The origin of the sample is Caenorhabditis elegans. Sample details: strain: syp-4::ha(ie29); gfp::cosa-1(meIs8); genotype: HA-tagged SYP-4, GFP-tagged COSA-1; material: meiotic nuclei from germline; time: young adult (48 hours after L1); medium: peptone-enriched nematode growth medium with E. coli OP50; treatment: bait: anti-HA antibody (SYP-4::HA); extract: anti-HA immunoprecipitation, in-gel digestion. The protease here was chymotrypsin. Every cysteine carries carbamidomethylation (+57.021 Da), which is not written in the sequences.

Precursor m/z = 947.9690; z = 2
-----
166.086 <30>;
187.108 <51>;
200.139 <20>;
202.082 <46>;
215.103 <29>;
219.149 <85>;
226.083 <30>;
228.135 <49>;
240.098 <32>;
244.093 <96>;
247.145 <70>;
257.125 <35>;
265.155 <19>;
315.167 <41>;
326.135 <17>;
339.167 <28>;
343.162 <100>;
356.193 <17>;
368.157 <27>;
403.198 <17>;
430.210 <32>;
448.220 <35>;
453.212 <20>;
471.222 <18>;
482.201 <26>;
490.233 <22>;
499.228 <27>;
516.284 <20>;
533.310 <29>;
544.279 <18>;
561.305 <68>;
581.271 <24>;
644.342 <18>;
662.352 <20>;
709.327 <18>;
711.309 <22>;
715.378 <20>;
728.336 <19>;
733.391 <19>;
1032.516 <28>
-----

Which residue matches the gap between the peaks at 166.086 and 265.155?
The spacing of 99.069 matches valine (V), whose residue mass is 99.068.

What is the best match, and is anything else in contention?
FVSNITAGNQQQVQDVF
ID confidence: 0.99

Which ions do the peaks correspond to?
166.086,y1
219.149,a2
247.145,b2
265.155,y2
315.167,SNI internal
343.162,VQD internal
356.193,QQV internal
430.210,b4-H2O
448.220,b4
471.222,QVQD internal
490.233,y4-H2O
499.228,NQQQ internal
533.310,a5
544.279,b5-NH3
561.305,b5
644.342,b6-H2O
662.352,b6
715.378,b7-H2O
733.391,b7
1032.516,b10